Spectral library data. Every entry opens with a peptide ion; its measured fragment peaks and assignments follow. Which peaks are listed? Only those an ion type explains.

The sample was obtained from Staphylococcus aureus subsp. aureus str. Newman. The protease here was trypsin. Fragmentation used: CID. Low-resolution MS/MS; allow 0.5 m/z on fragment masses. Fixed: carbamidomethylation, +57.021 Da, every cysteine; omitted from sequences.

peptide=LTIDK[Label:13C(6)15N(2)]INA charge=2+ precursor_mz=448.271
187.13 13 a2+ or y2-NH3+
215.10 20 b2+
310.31 7 b3-H2O+
439.24 90 prec-H2O++
568.41 21 y5+
681.51 100 y6+
692.46 8 b6+
782.55 10 y7+
Assignment confidence: 0.99

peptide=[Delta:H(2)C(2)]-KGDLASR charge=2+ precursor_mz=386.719
175.11 29 y1+
327.21 34 b3+
333.20 15 y3+
446.34 68 y4+
561.39 37 y5+
598.33 21 b6+
618.39 100 y6+
Assignment confidence: 0.85